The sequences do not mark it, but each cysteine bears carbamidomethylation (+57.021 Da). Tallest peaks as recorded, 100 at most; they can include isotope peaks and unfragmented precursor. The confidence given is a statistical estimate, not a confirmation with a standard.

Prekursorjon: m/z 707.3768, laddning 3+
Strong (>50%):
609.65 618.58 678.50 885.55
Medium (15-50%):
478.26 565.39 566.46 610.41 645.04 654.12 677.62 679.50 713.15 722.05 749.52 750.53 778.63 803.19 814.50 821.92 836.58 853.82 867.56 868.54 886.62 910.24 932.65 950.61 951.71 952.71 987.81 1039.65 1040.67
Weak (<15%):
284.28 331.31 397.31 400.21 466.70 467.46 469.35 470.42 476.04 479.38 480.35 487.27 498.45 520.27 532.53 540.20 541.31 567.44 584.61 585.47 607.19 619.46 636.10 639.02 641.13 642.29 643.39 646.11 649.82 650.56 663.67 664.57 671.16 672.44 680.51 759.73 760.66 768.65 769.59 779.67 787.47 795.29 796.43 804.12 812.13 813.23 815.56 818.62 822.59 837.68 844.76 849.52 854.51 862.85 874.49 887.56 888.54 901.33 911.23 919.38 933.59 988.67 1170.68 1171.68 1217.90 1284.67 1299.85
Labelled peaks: y3 (331.31); y4 (478.26); y5 (565.39); y6 (678.50); y7 (749.52); y8 (836.58); y9 (950.61); y12^2 (618.58); y13^2 (654.12); y16^2 (768.65); y17^2 (812.13); y18^2 (862.85); b3 (284.28); b4 (397.31); b5 (498.45); b6 (585.47); b9 (814.50); b10 (885.55); b12 (1039.65); b13 (1170.68); b14 (1284.67); b16^2 (722.05); b17^2 (778.63); b18^2 (821.92); b21^2 (987.81); y8-18 (818.62); y9-18 (932.65); y13-18^2 (645.04); b5-18 (480.35); b10-18 (867.56); b15-18^2 (677.62); b16-18^2 (713.15); y5 13C (566.46); y6 13C (679.50); y7 13C (750.53); b9 13C (815.56); y8 13C (837.68); b10-18 13C (868.54); b10 13C (886.62); y9 13C (951.71); b12 13C (1040.67); b13 13C (1171.68)
Peptide: IGILTSGGDAPGMNSAISFLAK
Posterior probability: 0.99
Other contenders: -
Theoretical neutral mass: 2119.0983 Da | Precursor mass error: +4.8 ppm | Share of listed intensity explained: 65% | Backbone bonds with an ion: 15 of 21 | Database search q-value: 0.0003 | From protein: ATP-dependent 6-phosphofructokinase (pfkA, Q601D3) | Position in protein: 5-26 | Organism: Mesomycoplasma hyopneumoniae

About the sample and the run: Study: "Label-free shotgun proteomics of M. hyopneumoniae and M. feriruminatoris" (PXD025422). The study covers Mesomycoplasma hyopneumoniae 232 and Mycoplasma feriruminatoris. Sample conditions: strain: 232; material: cells; medium: Hayflick medium without glucose with 0.5% sodium pyruvate; time: 48 h growth. Proteolysis was carried out with trypsin. The spectra come from LTQ Orbitrap Velos, and fragmentation was by CID. Low-resolution MS/MS; allow 0.5 m/z on fragment masses.